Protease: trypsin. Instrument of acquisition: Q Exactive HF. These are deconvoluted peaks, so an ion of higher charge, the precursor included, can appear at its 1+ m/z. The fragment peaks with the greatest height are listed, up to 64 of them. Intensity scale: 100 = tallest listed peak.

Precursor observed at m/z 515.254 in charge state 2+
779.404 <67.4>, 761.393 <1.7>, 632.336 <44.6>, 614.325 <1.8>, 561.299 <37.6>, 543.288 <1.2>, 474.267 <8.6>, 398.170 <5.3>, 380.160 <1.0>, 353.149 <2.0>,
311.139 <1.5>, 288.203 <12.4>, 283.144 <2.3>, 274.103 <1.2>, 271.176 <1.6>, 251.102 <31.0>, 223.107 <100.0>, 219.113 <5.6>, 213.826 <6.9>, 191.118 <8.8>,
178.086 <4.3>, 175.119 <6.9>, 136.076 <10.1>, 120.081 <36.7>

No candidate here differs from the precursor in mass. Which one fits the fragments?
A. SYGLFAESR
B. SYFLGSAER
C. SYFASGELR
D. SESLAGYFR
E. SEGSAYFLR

The peptide is SYFASGELR (C). Matches (b and y ions) = 3 for A, 5 for B, 8 for C, 1 for D and 3 for E.

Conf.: 0.99
Peak identities:
ion	m/z
y1 +R	175.119
y2 +L	288.203
y4 +GE	474.267
y5 +S	561.299
y6 +A	632.336
y7 +F	779.404
b2 +SY	251.102
b3 +F	398.170
y2-NH3	271.176
y5-H2O	543.288
y6-H2O	614.325
y7-H2O	761.393
b3-H2O	380.160
a2	223.107
int. FA-CO	191.118
int. FA	219.113
int. SGE	274.103
int. YF-CO	283.144
int. YF	311.139
F immonium	120.081
Y immonium	136.076